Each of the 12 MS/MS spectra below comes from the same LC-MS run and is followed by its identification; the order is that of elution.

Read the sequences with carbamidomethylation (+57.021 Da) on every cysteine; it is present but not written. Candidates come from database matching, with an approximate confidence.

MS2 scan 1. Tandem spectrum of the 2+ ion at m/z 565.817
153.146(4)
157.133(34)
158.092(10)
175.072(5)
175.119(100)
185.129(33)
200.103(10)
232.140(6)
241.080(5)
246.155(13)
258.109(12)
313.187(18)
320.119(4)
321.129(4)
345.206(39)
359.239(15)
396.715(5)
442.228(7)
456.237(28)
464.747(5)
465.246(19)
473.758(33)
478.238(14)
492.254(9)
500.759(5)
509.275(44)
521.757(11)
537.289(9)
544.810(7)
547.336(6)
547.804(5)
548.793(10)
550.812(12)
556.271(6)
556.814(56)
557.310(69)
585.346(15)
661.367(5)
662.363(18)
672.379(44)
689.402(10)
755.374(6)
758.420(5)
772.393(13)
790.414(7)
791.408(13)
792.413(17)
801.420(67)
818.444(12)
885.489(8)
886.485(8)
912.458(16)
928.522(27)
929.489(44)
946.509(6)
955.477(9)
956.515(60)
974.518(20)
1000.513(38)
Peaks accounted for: y1+ (175.119), y2+ (246.155), y3+ (359.239), y6+ (689.402), y6++ (345.206), y7+ (818.444), y8+ (946.509), y8++ (473.758), y9++ (509.275), b2+ (185.129), b3+ (313.187), b4+ (442.228), b7+ (772.393), b8+ (885.489), b9+ (956.515), y1-NH3+ (158.092), y5-NH3+ (585.346), y6-NH3+ (672.379), y7-NH3+ (801.420), y8-NH3+ (929.489), y8-H2O++ (464.747), y8-NH3++ (465.246), y9-NH3+ (1000.513), y9-NH3++ (500.759), b7-NH3+ (755.374), a2+ (157.133), a9+ (928.522), prec-H2O++ (556.814), prec-NH3++ (557.310), internal SS (175.072), internal AQ (200.103), internal QE (258.109), b8+ iso1 (886.485)
Proposed sequence: LAQESSRLAR (prob. 0.99)
Explained intensity: 78%
Bonds covered: 7 of 9

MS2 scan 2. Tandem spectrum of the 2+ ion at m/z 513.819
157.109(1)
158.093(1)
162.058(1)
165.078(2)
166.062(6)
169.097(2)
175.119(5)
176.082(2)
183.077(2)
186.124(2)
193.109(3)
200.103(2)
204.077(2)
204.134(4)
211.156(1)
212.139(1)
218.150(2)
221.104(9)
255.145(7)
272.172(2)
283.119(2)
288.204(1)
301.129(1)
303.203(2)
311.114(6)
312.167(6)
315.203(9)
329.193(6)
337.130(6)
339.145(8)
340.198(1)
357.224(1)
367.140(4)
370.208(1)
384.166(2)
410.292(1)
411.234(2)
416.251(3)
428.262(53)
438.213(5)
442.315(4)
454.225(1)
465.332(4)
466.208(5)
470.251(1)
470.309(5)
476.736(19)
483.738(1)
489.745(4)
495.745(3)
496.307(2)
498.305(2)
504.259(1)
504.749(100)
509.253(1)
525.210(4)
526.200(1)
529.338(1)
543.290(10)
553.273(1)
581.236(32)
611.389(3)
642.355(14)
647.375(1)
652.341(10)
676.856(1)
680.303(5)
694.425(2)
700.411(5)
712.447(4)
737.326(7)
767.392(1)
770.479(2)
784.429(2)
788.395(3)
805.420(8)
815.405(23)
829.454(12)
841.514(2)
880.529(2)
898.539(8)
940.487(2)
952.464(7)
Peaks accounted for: y2+ (218.150), y3+ (315.203), y4+ (416.251), y5+ (529.338), y8+ (770.479), y9+ (841.514), y10+ (898.539), b2+ (186.124), b6+ (498.305), b7+ (611.389), b10+ (880.529), b2-NH3+ (169.097), b8-H2O+ (694.425), a6+ (470.309)
Proposed sequence: KGAGALITPAK (prob. 0.90)
Explained intensity: 9%
Bonds covered: 8 of 10

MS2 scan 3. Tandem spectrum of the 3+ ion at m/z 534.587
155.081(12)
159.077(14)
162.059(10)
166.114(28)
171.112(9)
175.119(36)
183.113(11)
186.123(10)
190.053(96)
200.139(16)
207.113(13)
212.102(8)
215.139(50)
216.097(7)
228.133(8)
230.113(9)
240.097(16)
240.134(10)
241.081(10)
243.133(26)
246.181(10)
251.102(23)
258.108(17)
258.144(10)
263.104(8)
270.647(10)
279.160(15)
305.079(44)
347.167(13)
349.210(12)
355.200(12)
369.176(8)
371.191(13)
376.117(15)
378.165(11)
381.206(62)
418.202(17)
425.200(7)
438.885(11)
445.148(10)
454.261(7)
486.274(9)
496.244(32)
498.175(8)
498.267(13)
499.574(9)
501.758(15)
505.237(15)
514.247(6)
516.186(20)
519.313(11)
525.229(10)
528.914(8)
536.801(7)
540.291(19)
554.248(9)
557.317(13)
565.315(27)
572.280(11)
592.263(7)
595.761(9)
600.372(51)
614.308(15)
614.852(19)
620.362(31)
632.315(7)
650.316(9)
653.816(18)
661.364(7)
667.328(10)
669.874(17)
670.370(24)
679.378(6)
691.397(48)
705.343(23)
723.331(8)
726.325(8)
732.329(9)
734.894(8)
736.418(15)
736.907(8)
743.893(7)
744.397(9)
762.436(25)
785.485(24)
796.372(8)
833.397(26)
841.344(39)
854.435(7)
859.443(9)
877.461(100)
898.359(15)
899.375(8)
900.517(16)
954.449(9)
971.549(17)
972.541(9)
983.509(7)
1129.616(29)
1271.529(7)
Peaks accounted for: y1+ (175.119), y2++ (166.114), y4+ (557.317), y4++ (279.160), y6++ (381.206), y11+++ (496.244), b5+ (726.325), b6+ (841.344), b7+ (898.359), b10+ (1271.529), y4-NH3+ (540.291), y4-NH3++ (270.647), y9-NH3++ (572.280), y10-NH3++ (653.816), a2+ (251.102), prec-NH3+++ (528.914)
Proposed sequence: DYYRQDGFPERR (prob. 0.98)
Explained intensity: 20%
Bonds covered: 7 of 11
Another precursor seems to contribute: IEQVGTADGKPSGLVK/3 at m/z 533.63, with b2+ (243.133), y2+ (246.181), b3+ (371.191), y6+ (600.372), y8+ (785.485), y9+ (900.517), y10+ (971.549), y12+ (1129.616)

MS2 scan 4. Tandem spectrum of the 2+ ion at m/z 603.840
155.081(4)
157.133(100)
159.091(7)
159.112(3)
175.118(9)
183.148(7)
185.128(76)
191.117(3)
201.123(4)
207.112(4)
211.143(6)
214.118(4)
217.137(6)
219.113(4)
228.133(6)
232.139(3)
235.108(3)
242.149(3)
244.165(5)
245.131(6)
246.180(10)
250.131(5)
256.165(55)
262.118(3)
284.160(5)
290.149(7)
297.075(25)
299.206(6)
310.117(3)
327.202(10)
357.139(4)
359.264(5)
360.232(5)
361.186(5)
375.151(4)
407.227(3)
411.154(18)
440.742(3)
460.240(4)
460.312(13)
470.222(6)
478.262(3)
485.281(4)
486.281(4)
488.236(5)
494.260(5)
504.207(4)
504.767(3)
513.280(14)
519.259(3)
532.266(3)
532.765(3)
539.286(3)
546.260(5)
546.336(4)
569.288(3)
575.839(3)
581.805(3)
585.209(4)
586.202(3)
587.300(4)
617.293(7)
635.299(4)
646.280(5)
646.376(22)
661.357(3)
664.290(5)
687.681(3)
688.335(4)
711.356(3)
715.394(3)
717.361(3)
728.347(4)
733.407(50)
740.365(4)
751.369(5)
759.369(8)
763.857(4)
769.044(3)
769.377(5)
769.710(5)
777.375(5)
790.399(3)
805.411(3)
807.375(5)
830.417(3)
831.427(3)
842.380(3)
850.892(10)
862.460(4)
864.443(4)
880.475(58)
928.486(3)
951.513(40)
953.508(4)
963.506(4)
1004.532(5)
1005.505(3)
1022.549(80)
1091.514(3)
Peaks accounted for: y2+ (246.180), y3+ (359.264), y4+ (460.312), y6+ (646.376), y7+ (733.407), y8+ (880.475), y8++ (440.742), y9+ (951.513), y10+ (1022.549), b2+ (185.128), b3+ (256.165), b4+ (327.202), y7-H2O+ (715.394), y8-H2O+ (862.460), y10-H2O+ (1004.532), a2+ (157.133), a4+ (299.206), internal AF-CO (191.117), internal FS-CO (207.112), internal AF (219.113), internal FS (235.108), internal AAF (290.149), internal SGET (375.151)
Proposed sequence: AIAAFSGETIVK (prob. 0.99)
Explained intensity: 61%
Bonds covered: 8 of 11

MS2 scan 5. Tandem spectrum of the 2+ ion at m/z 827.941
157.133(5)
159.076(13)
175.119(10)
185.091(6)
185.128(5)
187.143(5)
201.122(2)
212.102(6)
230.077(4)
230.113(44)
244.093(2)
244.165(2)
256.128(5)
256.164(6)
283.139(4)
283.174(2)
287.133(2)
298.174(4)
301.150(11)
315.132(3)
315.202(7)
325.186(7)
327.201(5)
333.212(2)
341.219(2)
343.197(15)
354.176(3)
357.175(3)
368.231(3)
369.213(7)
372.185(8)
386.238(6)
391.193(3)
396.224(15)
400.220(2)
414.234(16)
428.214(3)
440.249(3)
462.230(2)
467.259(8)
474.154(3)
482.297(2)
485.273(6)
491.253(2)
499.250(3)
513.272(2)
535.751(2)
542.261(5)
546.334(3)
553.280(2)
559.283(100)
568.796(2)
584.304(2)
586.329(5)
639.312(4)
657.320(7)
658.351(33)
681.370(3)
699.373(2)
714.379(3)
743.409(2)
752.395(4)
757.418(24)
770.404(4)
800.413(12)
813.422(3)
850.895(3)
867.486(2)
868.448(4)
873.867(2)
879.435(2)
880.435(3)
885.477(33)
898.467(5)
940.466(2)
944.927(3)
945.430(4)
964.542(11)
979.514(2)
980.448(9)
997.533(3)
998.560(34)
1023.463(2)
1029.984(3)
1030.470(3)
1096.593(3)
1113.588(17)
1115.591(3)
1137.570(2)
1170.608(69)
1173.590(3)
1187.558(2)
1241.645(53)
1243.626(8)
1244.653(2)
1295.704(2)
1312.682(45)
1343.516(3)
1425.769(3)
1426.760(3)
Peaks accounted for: y1+ (175.119), y3+ (391.193), y4+ (462.230), y5+ (559.283), y6+ (658.351), y14+ (1425.769), b2+ (159.076), b3+ (230.113), b5+ (400.220), b11+ (997.533), b12+ (1096.593), y2-NH3+ (287.133), y5-NH3+ (542.261), y11-NH3++ (584.304), b3-H2O+ (212.102), b11-H2O+ (979.514), internal AGD (244.093), internal PAS (256.128), internal AAGD (315.132), internal QLV (341.219), internal DLQ (357.175), y14+ iso1 (1426.760)
Proposed sequence: SAAVAAGDLQLVPASER (prob. 0.90) / SAAAVAGDLQLVPASER (prob. 0.05)
Explained intensity: 30%
Bonds covered: 8 of 16
Protein: PRKR-interacting protein 1 (LOC107789453, A0A1S3ZQU4)
Position in protein: 7-23

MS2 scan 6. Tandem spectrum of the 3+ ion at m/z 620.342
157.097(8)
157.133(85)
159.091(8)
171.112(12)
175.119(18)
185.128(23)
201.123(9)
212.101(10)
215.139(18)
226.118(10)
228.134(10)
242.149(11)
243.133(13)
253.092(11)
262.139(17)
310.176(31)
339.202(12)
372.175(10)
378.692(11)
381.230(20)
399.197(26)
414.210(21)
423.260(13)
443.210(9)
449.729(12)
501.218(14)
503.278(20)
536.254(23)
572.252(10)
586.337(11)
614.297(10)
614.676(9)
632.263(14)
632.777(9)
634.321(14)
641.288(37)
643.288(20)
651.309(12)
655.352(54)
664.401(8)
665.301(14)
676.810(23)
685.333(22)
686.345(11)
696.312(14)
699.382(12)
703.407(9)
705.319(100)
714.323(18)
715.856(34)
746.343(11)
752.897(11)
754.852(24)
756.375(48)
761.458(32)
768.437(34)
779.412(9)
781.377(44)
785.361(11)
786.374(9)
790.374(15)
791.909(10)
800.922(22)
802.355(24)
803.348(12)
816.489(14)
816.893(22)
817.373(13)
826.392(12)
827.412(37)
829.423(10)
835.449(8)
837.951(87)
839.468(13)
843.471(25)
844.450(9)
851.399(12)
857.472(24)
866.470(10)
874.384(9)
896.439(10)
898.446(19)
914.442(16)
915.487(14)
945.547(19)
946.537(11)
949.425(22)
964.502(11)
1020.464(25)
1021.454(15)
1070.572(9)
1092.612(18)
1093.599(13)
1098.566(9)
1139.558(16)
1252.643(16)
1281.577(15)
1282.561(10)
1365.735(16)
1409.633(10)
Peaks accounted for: y2+ (310.176), y3+ (423.260), y6+ (664.401), y7+ (761.458), y7++ (381.230), y14++ (752.897), y16++ (837.951), b2+ (185.128), b3+ (242.149), b11+ (1098.566), y15-NH3++ (800.922), a2+ (157.133), a11+ (1070.572), internal PAG (226.118), internal PAGI (339.202), Imm-W (159.091)
Proposed sequence: AIGIDRWGASAPAGIIYK (prob. 0.90)
Explained intensity: 21%
Bonds covered: 7 of 17
Another precursor seems to contribute: IEEEIAAAAAVGAGGFAFHEHHDK/4 at m/z 620.05, with b2+ (243.133), y2+ (262.139), b3+ (372.175), y3+ (399.197), b4+ (501.218), y4+ (536.254), y5+ (665.301), b7+ (756.375), y6+ (802.355), b8+ (827.412), b9+ (898.446), y7+ (949.425), y8+ (1020.464), y11+ (1281.577), y13+ (1409.633)

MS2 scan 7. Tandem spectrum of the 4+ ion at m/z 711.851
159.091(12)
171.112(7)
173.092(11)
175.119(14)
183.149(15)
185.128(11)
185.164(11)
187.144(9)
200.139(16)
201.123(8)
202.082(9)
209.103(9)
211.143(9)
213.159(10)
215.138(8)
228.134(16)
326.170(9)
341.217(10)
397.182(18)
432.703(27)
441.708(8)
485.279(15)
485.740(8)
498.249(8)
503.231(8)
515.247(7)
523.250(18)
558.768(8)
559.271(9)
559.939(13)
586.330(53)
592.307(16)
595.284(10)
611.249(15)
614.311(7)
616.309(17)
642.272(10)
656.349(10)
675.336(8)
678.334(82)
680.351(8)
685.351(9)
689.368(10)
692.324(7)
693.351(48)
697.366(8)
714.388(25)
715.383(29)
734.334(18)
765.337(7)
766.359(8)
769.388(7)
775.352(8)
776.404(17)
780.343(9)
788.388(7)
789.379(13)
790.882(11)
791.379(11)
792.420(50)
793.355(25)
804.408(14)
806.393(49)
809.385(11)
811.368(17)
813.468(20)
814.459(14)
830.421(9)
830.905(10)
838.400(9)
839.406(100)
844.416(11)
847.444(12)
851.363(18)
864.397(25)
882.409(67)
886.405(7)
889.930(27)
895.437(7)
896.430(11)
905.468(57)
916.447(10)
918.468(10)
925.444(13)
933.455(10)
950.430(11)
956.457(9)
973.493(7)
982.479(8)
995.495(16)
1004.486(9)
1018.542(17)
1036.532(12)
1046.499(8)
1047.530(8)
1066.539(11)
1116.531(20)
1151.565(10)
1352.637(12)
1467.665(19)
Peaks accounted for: y5+ (592.307), y6+ (693.351), y7+ (792.420), y9+ (1036.532), y10+ (1151.565), y12+ (1352.637), y13+ (1467.665), y13++ (734.334), y14++ (790.882), y15++ (839.406), y15+++ (559.939), y16++ (889.930), y17++ (925.444), b2+ (209.103), b5+ (611.249), b7+ (811.368), b8+ (882.409), b8++ (441.708), b9+ (995.495), b9++ (498.249), b10+ (1066.539), b13++ (689.368), y6-H2O+ (675.336), y9-H2O+ (1018.542), y15-NH3++ (830.905), y17-H2O++ (916.447), y18-NH3++ (973.493), b6-H2O+ (692.324), b7-H2O+ (793.355), b7-H2O++ (397.182), b8-H2O+ (864.397), b8-H2O++ (432.703), b13-H2O++ (680.351), b16-H2O++ (838.400), internal TA (173.092), internal PI-CO (183.149), internal AI (185.128), internal IV-CO (185.164), internal VT (201.123), internal NS (202.082), internal PI (211.143), internal IV (213.159), internal PID (326.170), internal PIDNSD (642.272), Imm-W (159.091), y14++ iso1 (791.379)
Proposed sequence: AHTDWVTAIATPIDNSDMIVTSSRDK (prob. 0.99)
Explained intensity: 50%
Bonds covered: 15 of 25

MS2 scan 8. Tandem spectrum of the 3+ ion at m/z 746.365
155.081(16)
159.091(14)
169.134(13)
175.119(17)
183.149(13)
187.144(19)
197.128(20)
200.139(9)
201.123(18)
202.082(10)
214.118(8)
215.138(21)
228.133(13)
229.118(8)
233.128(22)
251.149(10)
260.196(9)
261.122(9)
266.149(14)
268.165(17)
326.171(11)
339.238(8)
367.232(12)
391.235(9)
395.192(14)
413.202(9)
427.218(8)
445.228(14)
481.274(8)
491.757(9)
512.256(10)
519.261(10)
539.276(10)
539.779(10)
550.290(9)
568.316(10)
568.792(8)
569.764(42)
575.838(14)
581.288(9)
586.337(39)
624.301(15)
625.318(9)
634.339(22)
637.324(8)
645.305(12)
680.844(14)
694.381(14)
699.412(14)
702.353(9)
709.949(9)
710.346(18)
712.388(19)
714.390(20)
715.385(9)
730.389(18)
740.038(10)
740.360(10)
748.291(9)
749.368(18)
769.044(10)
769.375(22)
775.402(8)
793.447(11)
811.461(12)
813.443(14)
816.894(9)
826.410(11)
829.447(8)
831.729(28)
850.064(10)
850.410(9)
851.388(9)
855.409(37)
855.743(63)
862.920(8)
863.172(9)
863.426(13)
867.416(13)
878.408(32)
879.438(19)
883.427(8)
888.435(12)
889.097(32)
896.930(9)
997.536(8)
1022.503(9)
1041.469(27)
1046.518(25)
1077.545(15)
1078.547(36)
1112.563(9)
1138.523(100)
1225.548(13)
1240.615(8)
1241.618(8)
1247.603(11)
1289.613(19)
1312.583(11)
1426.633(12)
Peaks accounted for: y2+ (260.196), y3+ (391.235), y5+ (634.339), y6+ (749.368), y7+ (878.408), y8+ (1041.469), y9+ (1138.523), y9++ (569.764), y10+ (1225.548), y11+ (1312.583), y12+ (1426.633), y16++ (896.930), b2+ (215.138), b4+ (445.228), b7+ (712.388), b8+ (811.461), b2-H2O+ (197.128), b3-H2O+ (326.171), b4-H2O+ (427.218), b6-H2O+ (581.288), b7-H2O+ (694.381), b8-H2O+ (793.447), a2+ (187.144), prec-H2O+++ (740.360), internal PGL (268.165), internal PGLV (367.232), internal PGLVN (481.274), internal PYEDGW (748.291), Imm-W (159.091)
Proposed sequence: LTETPGLVNSSPYEDGWMIK (prob. 0.99)
Explained intensity: 35%
Bonds covered: 13 of 19

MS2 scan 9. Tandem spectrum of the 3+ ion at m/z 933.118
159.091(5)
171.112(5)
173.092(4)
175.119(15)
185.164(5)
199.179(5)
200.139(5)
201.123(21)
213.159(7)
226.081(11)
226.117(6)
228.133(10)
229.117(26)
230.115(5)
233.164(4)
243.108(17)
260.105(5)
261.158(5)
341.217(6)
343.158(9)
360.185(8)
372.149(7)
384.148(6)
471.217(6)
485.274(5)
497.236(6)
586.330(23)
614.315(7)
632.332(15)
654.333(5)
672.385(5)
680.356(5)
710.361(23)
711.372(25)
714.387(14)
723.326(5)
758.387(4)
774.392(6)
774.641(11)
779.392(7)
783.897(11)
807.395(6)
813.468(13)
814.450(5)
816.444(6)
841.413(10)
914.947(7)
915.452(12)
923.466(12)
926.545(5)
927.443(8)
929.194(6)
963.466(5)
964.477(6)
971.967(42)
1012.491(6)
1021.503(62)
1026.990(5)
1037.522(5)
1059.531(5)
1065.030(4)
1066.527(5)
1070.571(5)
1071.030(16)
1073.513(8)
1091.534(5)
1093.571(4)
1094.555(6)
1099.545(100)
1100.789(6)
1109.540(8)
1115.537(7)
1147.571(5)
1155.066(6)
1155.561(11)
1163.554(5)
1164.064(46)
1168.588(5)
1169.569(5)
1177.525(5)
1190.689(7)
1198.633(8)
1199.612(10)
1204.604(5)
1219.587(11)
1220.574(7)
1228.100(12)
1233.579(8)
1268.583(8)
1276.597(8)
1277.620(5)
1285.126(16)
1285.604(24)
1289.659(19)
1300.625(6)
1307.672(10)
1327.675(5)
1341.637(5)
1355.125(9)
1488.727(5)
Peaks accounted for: y1+ (175.119), y6+ (710.361), y13++ (783.897), y14++ (841.413), y15++ (914.947), y16++ (971.967), y17++ (1021.503), y18++ (1071.030), y19++ (1099.545), y20++ (1164.064), y21++ (1228.100), y22++ (1285.126), b2+ (229.117), b3+ (343.158), b4+ (471.217), b22++ (1276.597), y16-NH3++ (963.466), y17-H2O++ (1012.491), y20-H2O++ (1155.066), y20-NH3++ (1155.561), y21-NH3++ (1219.587), a2+ (201.123), prec-NH3+++ (927.443), internal VA (171.112), internal NQ (243.108), internal ENQ (372.149), y15++ iso1 (915.452)
Proposed sequence: VENQEGVVNFDEILRETDSFMVAR (prob. 0.99)
Explained intensity: 49%
Bonds covered: 13 of 23

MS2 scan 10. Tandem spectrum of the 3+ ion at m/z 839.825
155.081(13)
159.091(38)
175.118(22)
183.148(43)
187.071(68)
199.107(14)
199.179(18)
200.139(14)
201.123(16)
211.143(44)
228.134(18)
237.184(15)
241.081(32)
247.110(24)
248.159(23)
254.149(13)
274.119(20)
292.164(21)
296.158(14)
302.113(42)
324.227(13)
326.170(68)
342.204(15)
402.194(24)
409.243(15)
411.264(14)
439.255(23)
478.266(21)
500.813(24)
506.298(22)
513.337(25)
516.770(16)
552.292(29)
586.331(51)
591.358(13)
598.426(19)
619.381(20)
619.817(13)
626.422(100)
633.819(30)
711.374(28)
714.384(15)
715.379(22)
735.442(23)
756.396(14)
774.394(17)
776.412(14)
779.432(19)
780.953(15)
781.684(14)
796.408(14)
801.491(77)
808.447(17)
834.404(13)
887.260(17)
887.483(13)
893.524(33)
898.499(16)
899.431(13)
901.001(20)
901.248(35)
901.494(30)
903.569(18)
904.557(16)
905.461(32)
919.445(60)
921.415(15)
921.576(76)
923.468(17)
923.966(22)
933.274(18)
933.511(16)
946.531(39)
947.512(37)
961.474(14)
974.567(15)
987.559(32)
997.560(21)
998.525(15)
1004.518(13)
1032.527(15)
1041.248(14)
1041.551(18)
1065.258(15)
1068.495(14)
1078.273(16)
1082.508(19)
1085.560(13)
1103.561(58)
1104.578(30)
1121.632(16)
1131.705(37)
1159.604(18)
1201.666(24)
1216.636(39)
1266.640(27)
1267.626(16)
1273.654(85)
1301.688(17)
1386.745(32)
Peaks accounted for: y2+ (248.159), y4+ (478.266), y5+ (591.358), y7+ (801.491), y8+ (987.559), y10+ (1159.604), y11+ (1216.636), y12+ (1273.654), y13+ (1386.745), y18++ (946.531), b2+ (200.139), b5+ (513.337), b6+ (626.422), b9+ (921.576), b11+ (1131.705), y9-NH3+ (1085.560), b9-H2O+ (903.569), b9-NH3+ (904.557), b10-H2O++ (500.813), b18-H2O++ (898.499), a6+ (598.426), internal LGG (228.134), internal PPT (296.158), internal LLP (324.227), internal LPPT (409.243), internal PPTPI (506.298), internal PPTPIL (619.381), Imm-W (159.091)
Proposed sequence: KASLLLPPTPILGGGDWPLLMVTK (prob. 0.99)
Explained intensity: 34%
Bonds covered: 13 of 23

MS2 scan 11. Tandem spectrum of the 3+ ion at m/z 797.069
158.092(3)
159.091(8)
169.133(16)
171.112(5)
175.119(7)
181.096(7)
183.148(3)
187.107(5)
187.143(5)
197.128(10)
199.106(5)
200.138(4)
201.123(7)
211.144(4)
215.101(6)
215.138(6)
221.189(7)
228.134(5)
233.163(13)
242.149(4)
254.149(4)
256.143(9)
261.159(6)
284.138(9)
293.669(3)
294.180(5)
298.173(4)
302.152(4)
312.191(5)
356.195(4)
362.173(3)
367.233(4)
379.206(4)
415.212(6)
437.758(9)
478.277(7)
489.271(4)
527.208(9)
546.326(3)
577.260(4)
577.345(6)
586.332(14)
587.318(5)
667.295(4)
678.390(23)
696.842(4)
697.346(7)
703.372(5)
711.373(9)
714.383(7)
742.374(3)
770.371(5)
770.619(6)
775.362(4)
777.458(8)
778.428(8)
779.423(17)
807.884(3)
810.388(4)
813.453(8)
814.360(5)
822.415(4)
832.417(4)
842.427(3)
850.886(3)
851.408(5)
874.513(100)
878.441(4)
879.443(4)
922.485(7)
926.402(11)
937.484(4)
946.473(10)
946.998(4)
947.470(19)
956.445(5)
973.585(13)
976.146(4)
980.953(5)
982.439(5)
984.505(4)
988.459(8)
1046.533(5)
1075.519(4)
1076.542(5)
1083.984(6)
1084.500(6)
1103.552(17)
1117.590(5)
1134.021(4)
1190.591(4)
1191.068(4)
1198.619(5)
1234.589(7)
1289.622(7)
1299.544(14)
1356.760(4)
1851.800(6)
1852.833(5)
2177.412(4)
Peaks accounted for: y1+ (175.119), y3+ (379.206), y4+ (478.277), y5+ (577.345), y6+ (678.390), y7+ (777.458), y8+ (874.513), y8++ (437.758), y9+ (973.585), b2+ (171.112), b3+ (302.152), b6+ (667.295), b7+ (814.360), y1-NH3+ (158.092), y15-H2O++ (779.423), b3-H2O+ (284.138), b12-H2O+ (1299.544), internal PVT (298.173)
Proposed sequence: LGMMSFFEESGTVVPVTVVGFR (prob. 0.99)
Explained intensity: 33%
Bonds covered: 12 of 21

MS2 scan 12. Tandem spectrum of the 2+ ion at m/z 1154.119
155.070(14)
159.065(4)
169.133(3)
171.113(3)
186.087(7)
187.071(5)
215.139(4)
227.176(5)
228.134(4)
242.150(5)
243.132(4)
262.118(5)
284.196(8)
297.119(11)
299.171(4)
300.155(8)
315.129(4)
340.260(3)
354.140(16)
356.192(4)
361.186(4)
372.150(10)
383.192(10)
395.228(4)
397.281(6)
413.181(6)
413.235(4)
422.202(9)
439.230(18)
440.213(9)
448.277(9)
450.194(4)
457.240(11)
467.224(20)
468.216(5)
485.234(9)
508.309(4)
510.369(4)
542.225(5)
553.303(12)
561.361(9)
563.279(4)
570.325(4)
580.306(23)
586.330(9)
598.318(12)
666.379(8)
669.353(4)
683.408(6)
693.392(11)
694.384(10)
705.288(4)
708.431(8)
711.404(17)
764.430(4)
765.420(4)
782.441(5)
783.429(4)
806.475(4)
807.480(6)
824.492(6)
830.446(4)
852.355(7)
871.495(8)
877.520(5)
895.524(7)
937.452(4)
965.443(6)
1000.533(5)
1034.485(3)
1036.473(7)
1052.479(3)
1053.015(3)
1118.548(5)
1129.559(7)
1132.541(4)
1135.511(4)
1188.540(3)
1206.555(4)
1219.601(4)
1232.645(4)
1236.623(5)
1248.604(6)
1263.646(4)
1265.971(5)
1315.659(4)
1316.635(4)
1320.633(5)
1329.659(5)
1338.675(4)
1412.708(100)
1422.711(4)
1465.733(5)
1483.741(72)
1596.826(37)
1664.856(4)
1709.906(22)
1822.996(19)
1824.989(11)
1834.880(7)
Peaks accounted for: y4+ (448.277), y5+ (561.361), y6+ (708.431), y7+ (871.495), y8+ (1000.533), y10+ (1315.659), y11+ (1412.708), y12+ (1483.741), y13+ (1596.826), y14+ (1709.906), y15+ (1822.996), b2+ (187.071), b3+ (315.129), b4+ (372.150), b5+ (485.234), b6+ (598.318), b7+ (711.404), b8+ (824.492), b9+ (895.524), y12-H2O+ (1465.733), b3-H2O+ (297.119), b4-H2O+ (354.140), b5-H2O+ (467.224), b6-H2O+ (580.306), b7-H2O+ (693.392), b7-NH3+ (694.384), b8-H2O+ (806.475), b9-H2O+ (877.520), a5+ (457.240), a6+ (570.325), a7+ (683.408), internal GI (171.113), internal GQ (186.087), internal TI (215.139), internal IL (227.176), internal GIL (284.196), internal QGI (299.171), internal ILL (340.260), internal GQGI (356.192), internal GILL (397.281), internal PWE (413.181), internal PWEE (542.225), internal PWEEY (705.288), internal PWEEYF (852.355)
Proposed sequence: EGQGILLLAPWEEYFLSTIK (prob. 0.99)
Explained intensity: 64%
Bonds covered: 14 of 19

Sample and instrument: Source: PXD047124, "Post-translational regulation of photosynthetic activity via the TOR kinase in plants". The sample analysed here came from Nicotiana benthamiana. Sample details: material: leaf; treatment: vehicle (DMSO). The digesting enzyme was trypsin. The fragmentation method was HCD, and the measurements were made on Q Exactive.